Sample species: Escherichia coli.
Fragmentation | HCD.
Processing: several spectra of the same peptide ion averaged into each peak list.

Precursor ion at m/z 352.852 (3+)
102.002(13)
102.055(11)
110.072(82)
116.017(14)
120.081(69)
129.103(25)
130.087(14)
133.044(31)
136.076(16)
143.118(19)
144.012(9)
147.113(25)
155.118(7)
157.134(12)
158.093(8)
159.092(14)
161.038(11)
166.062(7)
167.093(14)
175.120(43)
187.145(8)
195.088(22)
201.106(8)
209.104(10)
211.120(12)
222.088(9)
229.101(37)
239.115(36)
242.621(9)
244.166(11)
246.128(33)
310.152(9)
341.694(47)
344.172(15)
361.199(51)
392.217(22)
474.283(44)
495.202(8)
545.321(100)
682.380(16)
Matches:
- C[+57.0215]LTHALWR: 99%
Calculated mass: 1055.5335 Da; Bond coverage: 6 of 7; From protein: HTH-type transcriptional regulator IscR (iscR, P0AGK8); Residues: 104-111; Species: Escherichia coli; Order taken from the database: C1-L2
What each peak is:
H immonium	110.072
a1	133.044
y1-17	158.093
W immonium	159.092
y1	175.120
internal HA	209.104
internal TH-28	211.120
internal TH	239.115
a2	246.128
internal THA	310.152
y5(2+)	341.694
y2-17	344.172
y2	361.199
y6(2+)	392.217
y3	474.283
y4	545.321
y5	682.380